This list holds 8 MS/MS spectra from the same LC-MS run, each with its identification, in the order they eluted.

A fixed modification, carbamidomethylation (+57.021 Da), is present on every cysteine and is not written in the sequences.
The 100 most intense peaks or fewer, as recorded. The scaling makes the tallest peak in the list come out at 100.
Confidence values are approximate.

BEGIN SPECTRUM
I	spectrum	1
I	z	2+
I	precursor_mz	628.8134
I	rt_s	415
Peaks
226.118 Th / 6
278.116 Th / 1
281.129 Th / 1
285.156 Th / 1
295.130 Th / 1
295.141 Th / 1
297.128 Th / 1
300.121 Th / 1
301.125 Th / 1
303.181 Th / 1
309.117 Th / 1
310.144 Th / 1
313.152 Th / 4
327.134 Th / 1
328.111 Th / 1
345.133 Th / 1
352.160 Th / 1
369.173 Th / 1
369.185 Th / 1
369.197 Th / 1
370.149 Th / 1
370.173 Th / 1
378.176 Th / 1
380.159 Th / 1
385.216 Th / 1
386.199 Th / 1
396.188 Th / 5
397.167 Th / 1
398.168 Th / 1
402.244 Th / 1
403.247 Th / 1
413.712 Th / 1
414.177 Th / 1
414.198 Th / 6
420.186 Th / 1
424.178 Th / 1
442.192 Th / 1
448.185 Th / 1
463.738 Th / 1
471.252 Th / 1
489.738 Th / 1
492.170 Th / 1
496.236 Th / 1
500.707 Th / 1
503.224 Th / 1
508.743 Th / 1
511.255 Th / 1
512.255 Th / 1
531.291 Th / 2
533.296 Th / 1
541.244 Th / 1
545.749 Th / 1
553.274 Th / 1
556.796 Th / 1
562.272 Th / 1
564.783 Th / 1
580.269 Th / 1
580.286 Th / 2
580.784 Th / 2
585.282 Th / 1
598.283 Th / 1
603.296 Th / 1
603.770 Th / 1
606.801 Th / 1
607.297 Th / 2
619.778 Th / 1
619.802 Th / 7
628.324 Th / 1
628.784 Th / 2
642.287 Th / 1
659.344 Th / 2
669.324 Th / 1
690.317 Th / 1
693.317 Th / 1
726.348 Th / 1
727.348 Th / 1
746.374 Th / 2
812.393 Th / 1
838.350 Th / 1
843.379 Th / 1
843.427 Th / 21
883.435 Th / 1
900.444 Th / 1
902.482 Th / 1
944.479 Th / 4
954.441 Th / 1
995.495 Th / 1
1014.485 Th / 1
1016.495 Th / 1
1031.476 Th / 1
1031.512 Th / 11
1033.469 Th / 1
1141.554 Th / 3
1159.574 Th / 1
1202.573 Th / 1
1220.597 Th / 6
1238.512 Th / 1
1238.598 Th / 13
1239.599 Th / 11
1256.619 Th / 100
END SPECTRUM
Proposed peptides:
- PQSTPSQEVQR (99%)
Chemical formula: C51H85N17O20
Species: Saccharomyces cerevisiae
Interpreted peaks: 1256.619 p | 843.427 y(7) | 1031.512 y(9) | 619.802 p-H2O++ | 414.198 b(4) | 226.118 b(2) | 396.188 b(4)-H2O | 944.479 y(8) | 313.152 b(3) | 1141.554 y(10)-H2O | 746.374 y(6) | 531.291 y(4) | 659.344 y(5) | 580.286 y(10)++ | 580.784 y(10)++ isotope | 402.244 y(3) | 1159.574 y(10) | 442.192 int. PSQE | 598.283 b(6) | 726.348 b(7) | 403.247 y(3) isotope | 463.738 y(8)-H2O++ | 285.156 a(3) | 727.348 b(7) isotope | 397.167 b(4)-NH3 | 303.181 y(2) | 838.350 b(8)-NH3 | 580.269 b(6)-H2O | 295.141 b(3)-H2O | 511.255 b(5) | 669.324 int. PSQEVQ | 398.168 b(4)-NH3 isotope | 1014.485 y(9)-NH3 | 954.441 b(9) | 413.712 y(7)-NH3++ | 385.216 y(3)-NH3

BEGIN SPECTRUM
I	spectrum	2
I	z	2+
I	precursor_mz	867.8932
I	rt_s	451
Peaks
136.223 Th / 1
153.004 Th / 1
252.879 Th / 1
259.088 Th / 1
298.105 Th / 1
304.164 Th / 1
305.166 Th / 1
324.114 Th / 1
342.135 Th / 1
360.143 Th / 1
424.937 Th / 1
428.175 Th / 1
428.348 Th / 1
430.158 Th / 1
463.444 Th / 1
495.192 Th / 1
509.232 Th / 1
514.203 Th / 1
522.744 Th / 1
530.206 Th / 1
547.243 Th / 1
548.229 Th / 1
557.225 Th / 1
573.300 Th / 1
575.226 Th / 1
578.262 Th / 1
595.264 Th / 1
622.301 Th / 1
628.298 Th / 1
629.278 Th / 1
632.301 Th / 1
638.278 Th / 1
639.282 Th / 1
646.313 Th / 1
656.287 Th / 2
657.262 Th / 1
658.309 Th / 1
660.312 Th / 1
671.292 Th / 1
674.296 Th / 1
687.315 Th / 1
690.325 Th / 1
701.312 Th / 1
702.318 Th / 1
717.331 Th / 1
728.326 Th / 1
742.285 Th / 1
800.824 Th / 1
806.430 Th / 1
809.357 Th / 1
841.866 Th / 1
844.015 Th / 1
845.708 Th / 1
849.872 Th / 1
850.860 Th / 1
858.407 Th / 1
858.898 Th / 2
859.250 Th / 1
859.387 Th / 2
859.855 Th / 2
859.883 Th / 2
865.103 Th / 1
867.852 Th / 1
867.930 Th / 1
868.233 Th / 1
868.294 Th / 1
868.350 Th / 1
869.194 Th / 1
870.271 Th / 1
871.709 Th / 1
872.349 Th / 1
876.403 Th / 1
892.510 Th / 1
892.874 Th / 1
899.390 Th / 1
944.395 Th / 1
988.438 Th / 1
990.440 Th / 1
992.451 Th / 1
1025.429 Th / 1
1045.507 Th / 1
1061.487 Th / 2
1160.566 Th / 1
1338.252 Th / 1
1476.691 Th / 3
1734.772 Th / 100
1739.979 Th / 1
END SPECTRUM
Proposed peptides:
- EETNTVANEAKDEER (90%)
Chemical formula: C68H111N21O32
Species: Saccharomyces cerevisiae
Interpreted peaks: 1734.772 p | 1476.691 y(13) | 858.898 p-H2O++ | 1061.487 y(9) | 859.387 b(8) | 656.287 b(6)-H2O | 990.440 y(8) | 304.164 y(2) | 259.088 b(2) | 548.229 y(4) | 876.403 y(7) | 622.301 y(11)-H2O++ | 557.225 b(5)-H2O | 522.744 y(9)-NH3++ | 657.262 b(6)-NH3 | 342.135 b(3)-H2O | 360.143 b(3) | 658.309 y(5)-H2O | 858.407 y(7)-H2O | 988.438 b(9) | 575.226 b(5) | 674.296 b(6) | 1160.566 y(10)

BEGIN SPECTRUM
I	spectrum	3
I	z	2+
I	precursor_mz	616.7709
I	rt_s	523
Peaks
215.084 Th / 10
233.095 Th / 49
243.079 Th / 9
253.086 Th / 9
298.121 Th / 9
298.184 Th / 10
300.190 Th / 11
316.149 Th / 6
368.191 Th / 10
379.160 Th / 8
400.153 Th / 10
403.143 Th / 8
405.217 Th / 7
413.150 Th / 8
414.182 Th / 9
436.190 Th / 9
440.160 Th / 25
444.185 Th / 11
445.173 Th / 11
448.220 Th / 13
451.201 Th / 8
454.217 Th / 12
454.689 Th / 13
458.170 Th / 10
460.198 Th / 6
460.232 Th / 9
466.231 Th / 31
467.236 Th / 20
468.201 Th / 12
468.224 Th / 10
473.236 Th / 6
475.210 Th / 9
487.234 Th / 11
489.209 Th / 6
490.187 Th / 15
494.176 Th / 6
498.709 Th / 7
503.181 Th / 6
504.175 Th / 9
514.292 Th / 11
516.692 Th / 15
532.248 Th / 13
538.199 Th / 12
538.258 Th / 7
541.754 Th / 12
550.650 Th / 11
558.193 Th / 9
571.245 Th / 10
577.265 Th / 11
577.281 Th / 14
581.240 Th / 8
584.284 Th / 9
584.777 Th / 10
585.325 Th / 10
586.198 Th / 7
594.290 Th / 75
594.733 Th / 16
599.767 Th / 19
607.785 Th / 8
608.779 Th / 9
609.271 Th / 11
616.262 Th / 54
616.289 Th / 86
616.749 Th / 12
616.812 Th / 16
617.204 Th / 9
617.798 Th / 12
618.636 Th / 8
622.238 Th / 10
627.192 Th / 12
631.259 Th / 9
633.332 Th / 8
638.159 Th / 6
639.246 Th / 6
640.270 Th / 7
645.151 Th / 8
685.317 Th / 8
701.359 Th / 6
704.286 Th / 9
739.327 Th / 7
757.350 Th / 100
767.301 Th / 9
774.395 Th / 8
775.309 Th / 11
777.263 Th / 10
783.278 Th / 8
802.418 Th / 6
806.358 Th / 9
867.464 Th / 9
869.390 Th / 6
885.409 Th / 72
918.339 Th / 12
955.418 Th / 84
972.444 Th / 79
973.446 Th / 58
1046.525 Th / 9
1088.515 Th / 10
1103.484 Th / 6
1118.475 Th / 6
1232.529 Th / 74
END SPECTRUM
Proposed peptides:
- EMSQYQSTMK (90%)
Chemical formula: C50H81N13O19S2
Species: Saccharomyces cerevisiae
Interpreted peaks: 757.350 y(6) | 955.418 y(8)-NH3 | 972.444 y(8) | 594.290 y(5) | 1232.529 p | 885.409 y(7) | 973.446 y(8) isotope | 233.095 a(2) | 466.231 y(4) | 467.236 y(4) isotope | 448.220 y(4)-H2O | 577.265 y(5)-NH3 | 458.170 b(4)-H2O | 243.079 b(2)-H2O | 767.301 b(6) | 379.160 int. SQY | 1103.484 y(9) | 639.246 b(5)

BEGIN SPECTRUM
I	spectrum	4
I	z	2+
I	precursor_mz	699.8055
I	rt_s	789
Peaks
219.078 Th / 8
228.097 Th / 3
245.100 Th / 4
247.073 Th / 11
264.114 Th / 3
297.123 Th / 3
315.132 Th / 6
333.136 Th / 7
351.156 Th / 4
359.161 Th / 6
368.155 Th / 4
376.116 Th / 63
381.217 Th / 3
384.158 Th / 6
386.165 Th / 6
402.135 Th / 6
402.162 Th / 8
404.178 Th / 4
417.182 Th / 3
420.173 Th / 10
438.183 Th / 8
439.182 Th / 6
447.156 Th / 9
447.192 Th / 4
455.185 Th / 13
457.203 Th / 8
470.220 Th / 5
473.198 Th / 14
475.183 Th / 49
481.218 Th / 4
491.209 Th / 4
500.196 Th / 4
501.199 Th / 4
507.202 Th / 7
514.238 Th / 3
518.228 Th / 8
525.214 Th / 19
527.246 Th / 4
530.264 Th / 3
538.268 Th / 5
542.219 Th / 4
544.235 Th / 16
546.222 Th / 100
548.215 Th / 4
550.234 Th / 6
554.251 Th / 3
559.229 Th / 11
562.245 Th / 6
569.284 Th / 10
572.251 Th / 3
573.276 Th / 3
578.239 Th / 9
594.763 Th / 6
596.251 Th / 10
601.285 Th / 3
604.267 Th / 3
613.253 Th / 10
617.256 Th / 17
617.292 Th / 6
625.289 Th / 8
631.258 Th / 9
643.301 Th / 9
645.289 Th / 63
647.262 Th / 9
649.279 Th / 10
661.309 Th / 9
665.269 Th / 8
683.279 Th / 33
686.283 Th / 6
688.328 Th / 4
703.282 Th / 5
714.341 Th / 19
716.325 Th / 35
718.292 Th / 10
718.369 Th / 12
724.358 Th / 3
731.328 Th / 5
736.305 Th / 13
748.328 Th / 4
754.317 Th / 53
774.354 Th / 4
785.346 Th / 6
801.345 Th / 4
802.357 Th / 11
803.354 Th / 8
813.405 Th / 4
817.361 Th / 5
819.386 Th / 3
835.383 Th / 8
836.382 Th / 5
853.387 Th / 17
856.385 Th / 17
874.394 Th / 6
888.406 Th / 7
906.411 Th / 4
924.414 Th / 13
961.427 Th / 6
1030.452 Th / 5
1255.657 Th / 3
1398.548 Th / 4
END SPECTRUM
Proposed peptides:
- DMEVAVASASSSASS (99%)
Chemical formula: C54H91N15O26S
Species: Saccharomyces cerevisiae
Interpreted peaks: 546.222 b(5) | 376.116 b(3) | 645.289 b(6) | 754.317 y(9) | 475.183 b(4) | 716.325 b(7) | 683.279 y(8) | 525.214 y(6) | 856.385 b(9)-H2O | 853.387 y(10) | 736.305 y(9)-H2O | 924.414 y(11) | 247.073 b(2) | 420.173 y(5)-H2O | 596.251 y(7) | 578.239 y(7)-H2O | 518.228 a(5) | 438.183 y(5) | 665.269 y(8)-H2O | 219.078 a(2) | 835.383 y(10)-H2O | 507.202 y(6)-H2O | 333.136 y(4)-H2O | 617.292 a(6) | 785.346 b(8)-H2O | 874.394 b(9) | 961.427 b(10) | 1030.452 b(11)-H2O | 836.382 y(10)-H2O isotope | 906.411 y(11)-H2O | 447.192 a(4) | 688.328 a(7) | 264.114 y(3)

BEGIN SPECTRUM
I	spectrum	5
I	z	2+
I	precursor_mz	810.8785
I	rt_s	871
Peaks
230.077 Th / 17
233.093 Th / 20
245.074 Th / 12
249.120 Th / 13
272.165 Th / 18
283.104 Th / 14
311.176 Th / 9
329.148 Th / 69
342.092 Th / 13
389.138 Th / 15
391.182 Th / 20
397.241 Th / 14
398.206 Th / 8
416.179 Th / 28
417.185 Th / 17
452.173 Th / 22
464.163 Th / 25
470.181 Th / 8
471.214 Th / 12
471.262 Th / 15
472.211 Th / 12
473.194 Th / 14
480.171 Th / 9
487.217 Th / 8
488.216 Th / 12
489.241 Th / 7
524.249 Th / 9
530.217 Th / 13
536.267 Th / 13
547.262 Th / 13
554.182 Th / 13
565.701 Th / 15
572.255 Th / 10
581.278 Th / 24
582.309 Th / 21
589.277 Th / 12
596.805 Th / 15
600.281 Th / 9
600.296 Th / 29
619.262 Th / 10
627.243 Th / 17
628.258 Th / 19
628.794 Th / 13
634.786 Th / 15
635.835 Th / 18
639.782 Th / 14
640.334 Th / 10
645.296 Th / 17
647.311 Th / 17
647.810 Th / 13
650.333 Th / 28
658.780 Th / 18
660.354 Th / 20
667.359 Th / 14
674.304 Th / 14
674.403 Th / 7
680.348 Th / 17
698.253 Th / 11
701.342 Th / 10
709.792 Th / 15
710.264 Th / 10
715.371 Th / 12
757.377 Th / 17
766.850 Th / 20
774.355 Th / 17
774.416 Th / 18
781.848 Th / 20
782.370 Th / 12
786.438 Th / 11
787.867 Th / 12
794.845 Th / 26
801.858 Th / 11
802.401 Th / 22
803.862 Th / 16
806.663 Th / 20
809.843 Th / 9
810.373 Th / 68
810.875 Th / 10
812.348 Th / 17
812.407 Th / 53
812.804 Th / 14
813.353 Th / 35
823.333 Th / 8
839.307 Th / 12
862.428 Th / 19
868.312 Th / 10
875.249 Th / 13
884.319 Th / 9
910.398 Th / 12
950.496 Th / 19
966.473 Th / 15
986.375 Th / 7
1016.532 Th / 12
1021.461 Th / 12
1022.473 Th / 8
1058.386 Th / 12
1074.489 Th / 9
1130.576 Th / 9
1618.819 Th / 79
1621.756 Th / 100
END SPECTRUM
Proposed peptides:
- NDVSAICSNLGVDEK (99%)
Chemical formula: C65H109N19O27S
Species: Saccharomyces cerevisiae
Interpreted peaks: 329.148 b(3) | 600.296 b(6) | 416.179 b(4) | 391.182 y(3) | 660.354 y(6) | 757.377 y(7)-NH3 | 230.077 b(2) | 417.185 b(4) isotope | 547.262 y(5) | 1021.461 y(9) | 801.858 p-H2O++ | 810.875 p++ | 1074.489 b(10) | 470.181 b(5)-NH3 | 487.217 b(5) | 1022.473 y(9) isotope

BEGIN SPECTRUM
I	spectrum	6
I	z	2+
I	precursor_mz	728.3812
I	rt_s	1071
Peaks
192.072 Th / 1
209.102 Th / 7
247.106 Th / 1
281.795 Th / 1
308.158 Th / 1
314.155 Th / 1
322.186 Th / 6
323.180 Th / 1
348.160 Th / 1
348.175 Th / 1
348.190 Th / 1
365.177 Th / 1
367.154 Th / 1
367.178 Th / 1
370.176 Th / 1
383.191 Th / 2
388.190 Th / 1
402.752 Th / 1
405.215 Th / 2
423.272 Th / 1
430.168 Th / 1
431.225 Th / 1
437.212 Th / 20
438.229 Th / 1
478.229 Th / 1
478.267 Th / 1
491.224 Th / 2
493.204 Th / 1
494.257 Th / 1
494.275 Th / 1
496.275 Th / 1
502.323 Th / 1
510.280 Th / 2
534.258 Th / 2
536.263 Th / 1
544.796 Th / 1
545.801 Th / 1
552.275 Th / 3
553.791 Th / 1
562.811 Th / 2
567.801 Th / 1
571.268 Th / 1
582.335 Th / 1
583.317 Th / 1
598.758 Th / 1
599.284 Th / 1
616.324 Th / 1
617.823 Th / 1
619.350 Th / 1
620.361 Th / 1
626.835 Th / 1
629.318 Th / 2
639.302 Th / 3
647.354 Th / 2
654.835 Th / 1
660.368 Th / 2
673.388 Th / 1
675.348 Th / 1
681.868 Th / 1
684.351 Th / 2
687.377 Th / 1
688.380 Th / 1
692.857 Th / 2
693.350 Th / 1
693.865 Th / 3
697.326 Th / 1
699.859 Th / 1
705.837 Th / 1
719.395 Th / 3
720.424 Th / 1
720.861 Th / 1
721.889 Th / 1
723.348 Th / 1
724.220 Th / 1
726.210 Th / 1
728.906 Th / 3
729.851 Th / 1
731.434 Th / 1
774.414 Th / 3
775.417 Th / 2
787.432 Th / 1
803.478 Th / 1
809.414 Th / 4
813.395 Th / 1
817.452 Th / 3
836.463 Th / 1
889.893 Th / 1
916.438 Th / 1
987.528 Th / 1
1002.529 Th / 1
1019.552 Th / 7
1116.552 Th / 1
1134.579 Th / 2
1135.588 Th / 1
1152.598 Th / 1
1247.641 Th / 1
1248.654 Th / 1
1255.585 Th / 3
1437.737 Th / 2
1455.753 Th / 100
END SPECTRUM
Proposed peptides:
- AHIDPLGISFGSNK (99%)
Chemical formula: C65H102N18O20
Species: Saccharomyces cerevisiae
Interpreted peaks: 1455.753 p | 437.212 b(4) | 209.102 b(2) | 1019.552 y(10) | 322.186 b(3) | 809.414 y(8) | 817.452 b(8) | 639.302 y(6) | 552.275 y(5) | 692.857 y(13)++ | 647.354 b(6) | 383.191 int. DPLG | 1134.579 y(11) | 510.280 y(10)++ | 405.215 y(4) | 684.351 y(13)-NH3++ | 534.258 b(5) | 1002.529 y(10)-NH3 | 1135.588 y(11) isotope | 567.801 y(11)++ | 619.350 a(6) | 1116.552 y(11)-H2O | 1248.654 y(12) isotope | 348.190 y(3) | 1247.641 y(12)

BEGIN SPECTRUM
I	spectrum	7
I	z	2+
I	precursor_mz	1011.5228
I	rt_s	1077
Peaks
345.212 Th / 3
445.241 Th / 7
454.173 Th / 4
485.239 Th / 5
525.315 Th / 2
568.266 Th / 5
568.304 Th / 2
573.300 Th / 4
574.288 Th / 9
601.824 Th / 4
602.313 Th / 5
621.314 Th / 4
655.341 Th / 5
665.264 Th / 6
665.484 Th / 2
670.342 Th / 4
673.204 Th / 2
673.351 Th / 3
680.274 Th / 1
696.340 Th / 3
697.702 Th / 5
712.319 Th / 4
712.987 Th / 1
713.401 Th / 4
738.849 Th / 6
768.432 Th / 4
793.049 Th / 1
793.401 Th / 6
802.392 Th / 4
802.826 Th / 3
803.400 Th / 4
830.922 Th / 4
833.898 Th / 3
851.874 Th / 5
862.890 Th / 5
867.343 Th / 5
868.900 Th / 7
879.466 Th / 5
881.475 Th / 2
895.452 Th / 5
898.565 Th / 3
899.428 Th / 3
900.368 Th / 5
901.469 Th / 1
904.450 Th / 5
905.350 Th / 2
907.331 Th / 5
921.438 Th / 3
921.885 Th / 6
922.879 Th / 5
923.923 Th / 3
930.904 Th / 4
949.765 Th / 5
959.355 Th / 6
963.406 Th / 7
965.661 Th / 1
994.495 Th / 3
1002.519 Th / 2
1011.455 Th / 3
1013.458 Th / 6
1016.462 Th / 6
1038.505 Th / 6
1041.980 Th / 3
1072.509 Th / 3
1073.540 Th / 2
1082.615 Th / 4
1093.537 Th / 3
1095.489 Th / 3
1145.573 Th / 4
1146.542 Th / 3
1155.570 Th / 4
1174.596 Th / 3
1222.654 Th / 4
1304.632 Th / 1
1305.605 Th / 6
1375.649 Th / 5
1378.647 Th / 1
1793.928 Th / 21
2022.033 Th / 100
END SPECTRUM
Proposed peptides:
- EVPLYAEPIMQPEHLQK (90%)
Chemical formula: C92H144N22O27S
Species: Saccharomyces cerevisiae
Interpreted peaks: 2022.033 p | 1793.928 y(15) | 655.341 b(6)-H2O | 879.466 y(7) | 602.313 b(5) | 601.824 y(10)-H2O++ | 802.392 b(7) | 673.351 b(6) | 525.315 y(4) | 1002.519 p-H2O++

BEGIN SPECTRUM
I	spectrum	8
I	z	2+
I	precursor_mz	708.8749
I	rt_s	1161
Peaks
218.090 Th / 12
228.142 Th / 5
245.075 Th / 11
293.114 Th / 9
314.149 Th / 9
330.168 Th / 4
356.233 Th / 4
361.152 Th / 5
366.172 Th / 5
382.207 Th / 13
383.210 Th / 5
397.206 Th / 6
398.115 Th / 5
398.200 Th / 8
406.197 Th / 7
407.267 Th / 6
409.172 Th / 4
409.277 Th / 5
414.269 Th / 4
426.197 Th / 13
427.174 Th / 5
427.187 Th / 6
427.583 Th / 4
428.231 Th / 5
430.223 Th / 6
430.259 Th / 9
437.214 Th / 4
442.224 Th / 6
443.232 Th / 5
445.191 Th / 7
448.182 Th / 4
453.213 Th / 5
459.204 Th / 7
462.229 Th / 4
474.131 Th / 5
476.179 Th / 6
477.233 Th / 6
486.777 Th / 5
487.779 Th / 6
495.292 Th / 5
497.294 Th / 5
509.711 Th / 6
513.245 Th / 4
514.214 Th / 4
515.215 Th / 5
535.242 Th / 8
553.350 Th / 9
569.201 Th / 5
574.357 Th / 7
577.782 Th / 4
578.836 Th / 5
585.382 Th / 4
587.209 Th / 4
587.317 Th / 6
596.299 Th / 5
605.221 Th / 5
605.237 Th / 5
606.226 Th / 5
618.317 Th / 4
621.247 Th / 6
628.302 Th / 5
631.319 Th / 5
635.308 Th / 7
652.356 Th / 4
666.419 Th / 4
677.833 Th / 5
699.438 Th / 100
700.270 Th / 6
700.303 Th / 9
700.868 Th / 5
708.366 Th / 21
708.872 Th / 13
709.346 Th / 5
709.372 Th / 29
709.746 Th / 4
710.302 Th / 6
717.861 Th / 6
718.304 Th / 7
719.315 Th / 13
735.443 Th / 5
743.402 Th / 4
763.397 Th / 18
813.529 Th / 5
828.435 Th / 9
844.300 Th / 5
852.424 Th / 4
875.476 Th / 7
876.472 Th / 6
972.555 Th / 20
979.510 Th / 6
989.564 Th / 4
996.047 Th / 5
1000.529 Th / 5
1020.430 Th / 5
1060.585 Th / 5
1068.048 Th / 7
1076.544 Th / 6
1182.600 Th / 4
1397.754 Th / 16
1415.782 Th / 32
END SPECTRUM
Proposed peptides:
- EDLSCLPTLQIK (90%)
Chemical formula: C61H105N15O21S
Species: Saccharomyces cerevisiae
Interpreted peaks: 699.438 y(6) | 972.555 y(8) | 708.872 p++ | 245.075 b(2) | 445.191 b(4) | 718.304 b(6) | 476.179 int. DLSC | 486.777 y(8)++ | 605.221 b(5) | 361.152 int. LSC | 587.209 b(5)-H2O | 330.168 a(3)

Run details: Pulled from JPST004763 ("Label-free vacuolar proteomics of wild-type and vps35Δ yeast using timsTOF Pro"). The sample comes from Saccharomyces cerevisiae. Recorded for this sample: strain: BY4741; material: isolated vacuoles; genotype: vps35 deletion; time: stationary phase. Digestion: trypsin. The spectra were recorded on timsTOF Pro.